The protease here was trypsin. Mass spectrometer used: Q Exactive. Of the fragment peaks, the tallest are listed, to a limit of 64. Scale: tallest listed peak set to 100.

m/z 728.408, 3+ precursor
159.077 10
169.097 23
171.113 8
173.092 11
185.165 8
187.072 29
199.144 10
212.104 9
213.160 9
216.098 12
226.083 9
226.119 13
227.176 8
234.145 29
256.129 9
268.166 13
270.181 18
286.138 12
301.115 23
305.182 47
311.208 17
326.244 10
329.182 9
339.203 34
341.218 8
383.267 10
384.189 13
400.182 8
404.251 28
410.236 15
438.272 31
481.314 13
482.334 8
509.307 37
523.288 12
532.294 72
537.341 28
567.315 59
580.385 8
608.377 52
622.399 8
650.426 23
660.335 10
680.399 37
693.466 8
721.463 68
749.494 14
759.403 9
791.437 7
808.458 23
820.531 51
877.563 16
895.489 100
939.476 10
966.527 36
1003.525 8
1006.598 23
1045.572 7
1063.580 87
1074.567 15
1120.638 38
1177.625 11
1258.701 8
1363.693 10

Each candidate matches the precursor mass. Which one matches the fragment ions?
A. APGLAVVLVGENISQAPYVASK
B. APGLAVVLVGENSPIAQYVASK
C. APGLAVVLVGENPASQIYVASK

C, namely APGLAVVLVGENPASQIYVASK. The b and y ion matches total 19 for A, 19 for B and 22 for C.

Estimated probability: 0.99
Fragment assignments:
mz,ion
234.145,y2
305.182,y3
404.251,y4
567.315,y5
680.399,y6
808.458,y7
895.489,y8
966.527,y9
1063.580,y10
532.294,y10 2+
1177.625,y11
1363.693,y13
169.097,b2
226.119,b3
339.203,b4
410.236,b5
509.307,b6
608.377,b7
721.463,b8
820.531,b9
1006.598,b11
1120.638,b12
791.437,y7-NH3
1045.572,y10-H2O
523.288,y10-H2O 2+
311.208,a4
481.314,a6
580.385,a7
693.466,a8
159.077,int(AS)
171.113,int(GL)
185.165,int(VL-CO)
187.072,int(GE)
199.144,int(VV)
212.104,int(NP)
213.160,int(VL)
216.098,int(SQ)
256.129,int(PAS)
268.166,int(PGL)
270.181,int(AVV)
286.138,int(VGE)
301.115,int(GEN)
329.182,int(SQI)
341.218,int(GLAV)
383.267,int(LAVV)
384.189,int(PASQ)
400.182,int(VGEN)
438.272,int(PGLAV)
537.341,int(PGLAVV)
660.335,int(PASQIY)